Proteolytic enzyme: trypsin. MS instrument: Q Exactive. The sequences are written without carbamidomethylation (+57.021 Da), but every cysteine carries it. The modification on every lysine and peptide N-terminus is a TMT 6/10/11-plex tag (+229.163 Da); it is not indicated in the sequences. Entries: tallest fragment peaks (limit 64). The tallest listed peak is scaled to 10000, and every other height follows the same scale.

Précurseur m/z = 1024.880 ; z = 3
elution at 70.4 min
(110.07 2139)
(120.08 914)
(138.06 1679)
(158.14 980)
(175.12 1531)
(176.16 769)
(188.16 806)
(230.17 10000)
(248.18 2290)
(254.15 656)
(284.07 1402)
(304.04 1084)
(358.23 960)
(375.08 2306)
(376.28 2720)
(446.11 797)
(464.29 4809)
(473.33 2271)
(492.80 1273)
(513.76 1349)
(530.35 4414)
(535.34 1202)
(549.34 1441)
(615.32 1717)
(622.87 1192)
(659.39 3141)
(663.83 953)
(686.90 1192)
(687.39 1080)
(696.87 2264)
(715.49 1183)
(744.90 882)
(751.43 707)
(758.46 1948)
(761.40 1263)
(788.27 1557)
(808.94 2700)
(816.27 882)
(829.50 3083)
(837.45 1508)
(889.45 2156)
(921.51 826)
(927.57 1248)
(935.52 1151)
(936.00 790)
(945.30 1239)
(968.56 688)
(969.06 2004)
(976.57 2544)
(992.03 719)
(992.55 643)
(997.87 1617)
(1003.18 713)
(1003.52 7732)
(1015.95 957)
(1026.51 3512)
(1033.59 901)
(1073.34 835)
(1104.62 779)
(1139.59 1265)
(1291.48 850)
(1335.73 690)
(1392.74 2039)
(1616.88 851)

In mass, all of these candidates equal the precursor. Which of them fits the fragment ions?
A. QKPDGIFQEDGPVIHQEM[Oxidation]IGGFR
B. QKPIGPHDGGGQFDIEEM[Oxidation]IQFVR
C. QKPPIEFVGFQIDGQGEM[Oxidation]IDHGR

Answer: A

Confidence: very likely, 90%
Peak assignments:
* 175.12 = y1 +R
* 358.23 = b1 +Q
* 715.49 = b2 +K
* 927.57 = b4 +PD
* 464.29 = b4++
* 492.80 = b5++ +G
* 549.34 = b6++ +I
* 622.87 = b7++ +F
* 686.90 = b8++ +Q
* 751.43 = b9++ +E
* 1616.88 = b10 +D
* 808.94 = b10++
* 837.45 = b11++ +G
* 935.52 = b13++ +PV
* 761.40 = y7-CH4SO
* 889.45 = y8-CH4SO
* 1026.51 = y9-CH4SO
* 1335.73 = y12-CH4SO
* 1392.74 = y13-CH4SO
* 254.15 = GPV internal
* 110.07 = imm. H
* 120.08 = imm. F
* 230.17 = cleaved tag